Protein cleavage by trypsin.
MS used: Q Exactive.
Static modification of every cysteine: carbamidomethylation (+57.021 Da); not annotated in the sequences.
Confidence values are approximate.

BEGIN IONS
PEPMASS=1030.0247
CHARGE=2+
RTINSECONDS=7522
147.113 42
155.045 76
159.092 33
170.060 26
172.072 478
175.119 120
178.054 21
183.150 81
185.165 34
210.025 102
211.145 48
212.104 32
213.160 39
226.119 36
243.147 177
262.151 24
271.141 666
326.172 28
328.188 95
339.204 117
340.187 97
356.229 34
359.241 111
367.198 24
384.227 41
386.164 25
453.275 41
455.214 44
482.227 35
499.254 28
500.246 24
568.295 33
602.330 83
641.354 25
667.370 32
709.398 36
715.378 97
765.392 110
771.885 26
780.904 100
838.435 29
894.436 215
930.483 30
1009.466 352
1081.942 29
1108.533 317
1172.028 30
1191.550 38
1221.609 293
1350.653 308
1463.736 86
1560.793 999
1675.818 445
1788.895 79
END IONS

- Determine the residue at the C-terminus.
  Arginine [R].

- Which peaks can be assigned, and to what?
  155.045 is b2-NH3 | 172.072 is b2 | 175.119 is y1 | 183.150 is int(PI-CO) | 185.165 is int(VI-CO) | 211.145 is int(PI) | 213.160 is int(VI) | 243.147 is a3 | 271.141 is b3 | 326.172 is int(IDP) | 328.188 is int(VID) | 340.187 is int(PIE) | 356.229 is a4 | 359.241 is y3 | 367.198 is b4-NH3 | 384.227 is b4 | 453.275 is int(PIEL) | 455.214 is int(DPIE) | 482.227 is b5-NH3 | 499.254 is b5 | 602.330 is y6 | 667.370 is int(PIELVD) | 709.398 is b7 | 765.392 is y7 | 771.885 is y14-H2O²⁺ | 780.904 is y14²⁺ | 838.435 is b8 | 894.436 is y8 | 1009.466 is y9 | 1108.533 is y10 | 1221.609 is y11 | 1350.653 is y12 | 1463.736 is y13 | 1560.793 is y14 | 1675.818 is y15 | 1788.895 is y16

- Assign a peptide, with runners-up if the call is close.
  GNVIDPIELVDEYGADALR
Conf.: 99%

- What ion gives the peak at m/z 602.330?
  mz=602.330; ion=y6; description=the last 6 residues (GADALR), charge 1+

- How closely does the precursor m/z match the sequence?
  By calculation the m/z is 1030.0208, which means an error of +3.8 ppm.

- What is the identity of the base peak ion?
  m/z 1560.793 is y14: the last 14 residues (PIELVDEYGADALR), charge 1+.

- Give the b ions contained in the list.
  b2, b3, b4, b5, b7 and b8.